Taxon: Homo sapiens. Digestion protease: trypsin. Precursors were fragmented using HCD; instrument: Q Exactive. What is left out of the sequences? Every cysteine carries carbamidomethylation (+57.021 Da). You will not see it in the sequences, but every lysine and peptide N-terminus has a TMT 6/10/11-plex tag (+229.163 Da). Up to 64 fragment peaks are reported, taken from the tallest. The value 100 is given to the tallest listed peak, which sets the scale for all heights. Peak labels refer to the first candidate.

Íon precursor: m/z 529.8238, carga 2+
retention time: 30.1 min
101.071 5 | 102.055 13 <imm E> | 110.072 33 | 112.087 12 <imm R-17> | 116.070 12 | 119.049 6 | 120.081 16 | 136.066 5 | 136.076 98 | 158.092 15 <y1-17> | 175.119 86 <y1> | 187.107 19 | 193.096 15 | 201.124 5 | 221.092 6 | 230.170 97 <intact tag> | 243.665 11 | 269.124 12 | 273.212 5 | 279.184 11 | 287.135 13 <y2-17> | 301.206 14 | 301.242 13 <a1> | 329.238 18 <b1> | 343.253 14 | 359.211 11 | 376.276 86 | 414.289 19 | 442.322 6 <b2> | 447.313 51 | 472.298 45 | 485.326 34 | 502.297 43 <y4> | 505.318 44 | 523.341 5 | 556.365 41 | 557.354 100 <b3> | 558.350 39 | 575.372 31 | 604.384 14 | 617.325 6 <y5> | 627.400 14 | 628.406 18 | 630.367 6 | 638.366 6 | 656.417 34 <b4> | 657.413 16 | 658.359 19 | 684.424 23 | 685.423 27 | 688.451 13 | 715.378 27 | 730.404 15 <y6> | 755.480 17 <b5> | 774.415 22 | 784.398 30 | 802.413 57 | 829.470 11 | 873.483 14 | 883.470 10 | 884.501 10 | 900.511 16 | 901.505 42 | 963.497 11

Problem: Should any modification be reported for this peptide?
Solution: No.

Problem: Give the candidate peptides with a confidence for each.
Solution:
1) VLDVVER - secure

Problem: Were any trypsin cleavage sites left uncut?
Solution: No.

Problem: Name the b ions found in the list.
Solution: b1, b2, b3, b4 and b5.

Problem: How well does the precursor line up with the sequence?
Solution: That is an error of -0.4 ppm, since the calculated m/z is 529.8240.

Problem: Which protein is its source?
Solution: Ectonucleoside triphosphate diphosphohydrolase 1 (ENTPD1, P49961), residues 148 to 154; it is shared, with other genes numbering 1.